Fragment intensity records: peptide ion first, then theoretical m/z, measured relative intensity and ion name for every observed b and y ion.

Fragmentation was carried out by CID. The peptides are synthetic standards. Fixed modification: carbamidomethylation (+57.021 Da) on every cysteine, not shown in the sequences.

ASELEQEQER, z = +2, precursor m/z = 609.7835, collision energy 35
(175.119,3) y1+;
(288.119,16) b3+;
(304.162,23) y2+;
(345.164,1) y5++;
(401.203,24) b4+;
(409.686,3) y6++;
(432.220,38) y3+;
(466.228,7) y7++;
(530.246,55) b5+;
(530.749,55) y8++;
(561.263,56) y4+;
(574.265,14) y9++;
(658.304,18) b6+;
(689.321,100) y5+;
(787.347,19) b7+;
(818.364,99) y6+;
(915.405,17) b8+;
(931.448,49) y7+;
(1044.448,15) b9+;
(1060.491,7) y8+;
(1147.523,1) y9+

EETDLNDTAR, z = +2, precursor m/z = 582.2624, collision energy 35
(175.119,4) y1+;
(246.156,11) y2+;
(259.092,6) b2+;
(288.640,1) y5++;
(345.182,1) y6++;
(347.204,30) y3+;
(360.140,1) b3+;
(402.696,1) y7++;
(453.220,33) y8++;
(462.231,61) y4+;
(475.167,2) b4+;
(517.741,1) y9++;
(576.274,100) y5+;
(588.251,1) b5+;
(689.358,36) y6+;
(702.294,2) b6+;
(804.385,26) y7+;
(817.321,2) b7+;
(905.432,30) y8+;
(918.369,2) b8+;
(989.406,1) b9+;
(1034.475,1) y9+

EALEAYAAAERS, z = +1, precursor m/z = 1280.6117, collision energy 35
(391.194,1) y3+;
(443.214,1) b4+;
(462.231,2) y4+;
(514.251,2) b5+;
(533.268,4) y5+;
(604.305,4) y6+;
(677.314,3) b6+;
(748.351,7) b7+;
(767.368,6) y7+;
(819.388,8) b8+;
(838.405,100) y8+;
(890.425,7) b9+;
(967.448,4) y9+;
(1019.468,3) b10+;
(1080.532,7) y10+;
(1151.569,66) y11+;
(1175.569,73) b11+

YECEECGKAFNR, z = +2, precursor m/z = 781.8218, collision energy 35
(289.162,8) y2+;
(293.113,14) b2+;
(436.230,32) y3+;
(453.144,15) b3+;
(491.232,3) y8++;
(507.267,75) y4+;
(528.692,8) b8++;
(582.186,11) b4+;
(635.362,14) y5+;
(635.769,100) y10++;
(692.384,30) y6+;
(700.290,20) y11++;
(711.229,9) b5+;
(852.414,65) y7+;
(871.260,5) b6+;
(928.281,2) b7+;
(981.457,38) y8+;
(1056.376,19) b8+;
(1110.500,20) y9+;
(1127.413,11) b9+;
(1270.530,21) y10+;
(1274.482,9) b10+;
(1388.525,9) b11+;
(1399.573,2) y11+

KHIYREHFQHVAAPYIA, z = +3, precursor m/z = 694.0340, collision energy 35
(203.139,1) y2+;
(366.202,1) y3+;
(379.245,1) b3+;
(414.230,1) b6++;
(421.232,1) y8++;
(463.255,5) y4+;
(482.759,1) b7++;
(485.261,1) y9++;
(534.292,2) y5+;
(542.309,1) b4+;
(556.293,1) b8++;
(558.795,1) y10++;
(605.329,1) y6+;
(620.323,2) b9++;
(704.398,1) y7+;
(738.386,2) b11++;
(773.905,6) b12++;
(809.423,31) b13++;
(827.452,1) b6+;
(841.457,1) y8+;
(851.428,1) y14++;
(857.950,1) b14++;
(907.970,1) y15++;
(939.482,100) b15++;
(964.511,1) b7+;
(969.515,1) y9+;
(976.500,10) y16++;
(996.024,5) b16++;
(1111.580,1) b8+;
(1239.638,1) b9+

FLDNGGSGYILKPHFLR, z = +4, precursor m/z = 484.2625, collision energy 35
(175.119,1) y1+;
(191.448,1) y4+++;
(261.160,50) b2+;
(288.203,2) y2+;
(304.192,2) y7+++;
(335.195,5) y5++;
(341.887,20) y8+++;
(376.187,9) b3+;
(396.241,18) y9+++;
(399.243,12) y6++;
(415.249,33) y10+++;
(435.271,4) y3+;
(455.785,47) y7++;
(463.266,14) y12+++;
(490.230,1) b4+;
(500.593,3) b14+++;
(512.327,100) y8++;
(520.288,48) y14+++;
(547.251,67) b5+;
(572.330,1) y4+;
(587.310,4) b16+++;
(593.858,33) y9++;
(596.325,80) y16+++;
(604.273,3) b6+;
(622.369,33) y10++;
(633.330,1) b12++;
(665.885,18) y11++;
(669.383,15) y5+;
(681.856,1) b13++;
(691.305,1) b7+;
(694.396,20) y12++;
(722.907,62) y13++;
(748.326,11) b8+;
(750.386,2) b14++;
(797.478,1) y6+;
(837.442,1) y15++;
(910.562,1) y7+;
(911.389,7) b9+;
(1024.473,1) b10+;
(1137.557,1) b11+

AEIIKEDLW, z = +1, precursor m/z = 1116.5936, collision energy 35
(314.171,2) b3+;
(427.255,10) b4+;
(433.208,1) y3+;
(555.350,4) b5+;
(684.393,23) b6+;
(690.346,24) y5+;
(799.420,33) b7+;
(803.430,9) y6+;
(912.504,100) b8+;
(916.514,10) y7+;
(1045.556,1) y8+

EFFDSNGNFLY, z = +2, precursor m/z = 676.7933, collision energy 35
(277.118,7) b2+;
(295.165,44) y2+;
(424.187,12) b3+;
(442.234,13) y3+;
(539.214,31) b4+;
(556.277,14) y4+;
(613.298,18) y5+;
(626.246,25) b5+;
(727.341,22) y6+;
(740.289,18) b6+;
(797.310,10) b7+;
(814.373,31) y7+;
(911.353,20) b8+;
(929.400,28) y8+;
(1058.421,88) b9+;
(1076.468,6) y9+;
(1171.505,100) b10+;
(1223.537,2) y10+

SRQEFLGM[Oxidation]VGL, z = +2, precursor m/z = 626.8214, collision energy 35
(189.123,3) y2+;
(244.140,3) b2+;
(288.192,17) y3+;
(372.199,3) b3+;
(435.227,5) y4+;
(483.229,18) b8++;
(492.249,37) y5+;
(501.242,23) b4+;
(532.763,100) b9++;
(561.274,76) b10++;
(583.305,1) y10++;
(605.333,27) y6+;
(648.310,29) b5+;
(752.401,11) y7+;
(761.394,69) b6+;
(818.416,9) b7+;
(881.444,1) y8+;
(965.451,41) b8+;
(1009.502,5) y9+;
(1064.519,19) b9+;
(1121.541,3) b10+

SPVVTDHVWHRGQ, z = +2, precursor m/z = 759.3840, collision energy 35
(284.160,13) b3+;
(360.199,16) y3+;
(383.229,11) b4+;
(391.706,1) y6++;
(418.219,1) b8++;
(460.236,11) y7++;
(484.277,3) b5+;
(497.258,36) y4+;
(511.259,1) b9++;
(517.749,3) y8++;
(568.273,14) y9++;
(579.788,2) b10++;
(599.304,26) b6+;
(617.807,43) y10++;
(657.839,23) b11++;
(667.342,28) y11++;
(683.337,83) y5+;
(686.349,17) b12++;
(715.868,11) y12++;
(736.362,24) b7+;
(782.406,27) y6+;
(835.431,39) b8+;
(919.465,100) y7+;
(1021.510,22) b9+;
(1034.491,25) y8+;
(1135.539,40) y9+;
(1158.569,15) b10+;
(1234.608,16) y10+;
(1314.670,1) b11+;
(1333.676,4) y11+;
(1371.692,1) b12+;
(1430.729,1) y12+

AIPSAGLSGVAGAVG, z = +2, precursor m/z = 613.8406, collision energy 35
(175.108,4) y2+;
(185.128,19) b2+;
(246.145,5) y3+;
(282.181,21) b3+;
(303.166,20) y4+;
(369.213,40) b4+;
(374.203,50) y5+;
(440.250,58) b5+;
(473.272,19) y6+;
(497.272,71) b6+;
(530.293,64) y7+;
(617.325,2) y8+;
(697.388,41) b8+;
(730.409,40) y9+;
(754.409,24) b9+;
(787.431,37) y10+;
(853.478,71) b10+;
(858.468,24) y11+;
(924.515,72) b11+;
(945.500,7) y12+;
(981.536,17) b12+;
(1042.553,14) y13+;
(1052.573,100) b13+

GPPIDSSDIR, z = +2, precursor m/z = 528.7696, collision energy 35
(155.081,6) b2+;
(175.119,4) y1+;
(252.134,7) b3+;
(288.203,41) y2+;
(289.151,4) y5++;
(346.664,1) y6++;
(365.218,11) b4+;
(403.206,3) y7++;
(403.230,3) y3+;
(451.733,29) y8++;
(480.245,16) b5+;
(490.262,7) y4+;
(500.259,4) y9++;
(567.277,3) b6+;
(577.294,19) y5+;
(654.309,2) b7+;
(692.321,31) y6+;
(769.336,36) b8+;
(805.405,15) y7+;
(882.420,3) b9+;
(902.458,100) y8+